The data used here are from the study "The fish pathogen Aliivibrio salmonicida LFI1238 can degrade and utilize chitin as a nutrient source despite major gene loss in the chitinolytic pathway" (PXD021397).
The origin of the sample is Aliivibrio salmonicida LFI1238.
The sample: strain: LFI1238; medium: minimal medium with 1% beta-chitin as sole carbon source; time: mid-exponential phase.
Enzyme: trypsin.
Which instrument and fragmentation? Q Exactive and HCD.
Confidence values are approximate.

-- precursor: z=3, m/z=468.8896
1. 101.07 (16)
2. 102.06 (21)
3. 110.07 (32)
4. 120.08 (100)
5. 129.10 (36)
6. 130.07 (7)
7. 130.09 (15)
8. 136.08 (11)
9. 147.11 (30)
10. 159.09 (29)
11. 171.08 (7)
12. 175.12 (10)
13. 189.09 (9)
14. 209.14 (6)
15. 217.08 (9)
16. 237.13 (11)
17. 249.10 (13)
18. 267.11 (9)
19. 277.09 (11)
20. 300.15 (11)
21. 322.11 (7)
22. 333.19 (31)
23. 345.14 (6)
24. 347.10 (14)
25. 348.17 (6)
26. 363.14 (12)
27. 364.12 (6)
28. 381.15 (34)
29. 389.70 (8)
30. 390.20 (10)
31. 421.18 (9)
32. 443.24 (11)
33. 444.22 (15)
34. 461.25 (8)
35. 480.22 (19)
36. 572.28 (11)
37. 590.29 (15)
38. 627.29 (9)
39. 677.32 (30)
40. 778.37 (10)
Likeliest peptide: NEHVFTSEQWK
Estimated confidence: very strong, 99%
Mods: none
Elemental formula: C63H89N17O20
Monoisotopic mass: 1403.6470 Da
Mass error: -0.0 ppm
Matched intensity: 84%
Bonds covered: 8 of 10
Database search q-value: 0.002
Neutral mass: 1403.647 Da
Explained peaks:
101.07 → Imm-Q
102.06 → Imm-E
110.07 → Imm-H
120.08 → Imm-F
129.10 → y1-H2O
130.09 → y1-NH3
147.11 → y1
159.09 → Imm-W
171.08 → int(TS-H2O)
189.09 → int(TS)
209.14 → int(HV-CO)
217.08 → int(SE)
237.13 → int(HV)
249.10 → int(EH-H2O)
267.11 → int(EH)
333.19 → y2
345.14 → int(SEQ)
363.14 → b3-H2O
364.12 → b3-NH3
381.15 → b3
443.24 → y3-H2O
444.22 → y3-NH3
461.25 → y3
480.22 → b4
572.28 → y4-H2O
590.29 → y4
627.29 → b5
677.32 → y5
778.37 → y6